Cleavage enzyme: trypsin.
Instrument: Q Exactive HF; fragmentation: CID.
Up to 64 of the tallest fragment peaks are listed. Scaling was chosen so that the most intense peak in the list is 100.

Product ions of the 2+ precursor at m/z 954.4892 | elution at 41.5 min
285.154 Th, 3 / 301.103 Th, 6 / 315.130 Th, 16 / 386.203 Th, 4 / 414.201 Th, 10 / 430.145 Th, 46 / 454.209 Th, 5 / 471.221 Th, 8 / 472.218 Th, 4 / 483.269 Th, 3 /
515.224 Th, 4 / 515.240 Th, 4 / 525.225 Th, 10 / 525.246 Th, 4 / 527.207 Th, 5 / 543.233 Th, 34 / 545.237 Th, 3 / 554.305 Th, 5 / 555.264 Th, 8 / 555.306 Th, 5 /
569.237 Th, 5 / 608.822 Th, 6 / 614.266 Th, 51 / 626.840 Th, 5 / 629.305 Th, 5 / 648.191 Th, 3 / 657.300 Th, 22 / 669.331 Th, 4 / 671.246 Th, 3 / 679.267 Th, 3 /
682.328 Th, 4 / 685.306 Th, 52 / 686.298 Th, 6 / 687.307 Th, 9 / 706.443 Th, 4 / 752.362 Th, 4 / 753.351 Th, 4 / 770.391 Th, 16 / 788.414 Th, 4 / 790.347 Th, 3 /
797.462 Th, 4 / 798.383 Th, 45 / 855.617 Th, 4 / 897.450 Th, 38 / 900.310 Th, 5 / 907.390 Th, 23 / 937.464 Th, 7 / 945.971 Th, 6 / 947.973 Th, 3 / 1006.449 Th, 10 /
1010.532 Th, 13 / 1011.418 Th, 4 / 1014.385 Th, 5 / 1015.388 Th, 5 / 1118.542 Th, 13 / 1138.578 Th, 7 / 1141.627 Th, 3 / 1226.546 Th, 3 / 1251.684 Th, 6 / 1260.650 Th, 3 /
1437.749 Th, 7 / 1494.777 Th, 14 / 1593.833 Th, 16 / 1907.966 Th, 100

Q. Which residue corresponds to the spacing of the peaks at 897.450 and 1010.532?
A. Difference 113.082, in line with leucine or isoleucine (L/I) (residue mass 113.084).

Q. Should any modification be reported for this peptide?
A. No, there is none to report.

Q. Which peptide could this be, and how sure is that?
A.
- DAQVGWIQIVEDLHER (99%)

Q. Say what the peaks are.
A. 1907.97 [prec]; 798.38 [y(6)]; 897.45 [y(7)]; 657.30 [b(6)]; 315.13 [b(3)]; 1593.83 [y(13)]; 770.39 [b(7)]; 1494.78 [y(12)]; 1010.53 [y(8)]; 414.20 [b(4)]; 471.22 [b(5)]; 1138.58 [y(9)]; 1437.75 [y(11)]; 1251.68 [y(10)]; 945.97 [prec-NH3(2+)]; 554.31 [y(4)]; 629.31 [a(6)]; 788.41 [y(13)-H2O(2+)]; 753.35 [b(7)-NH3]; 669.33 [y(5)]; 386.20 [a(4)]; 752.36 [b(7)-H2O]; 285.15 [internal-QVG]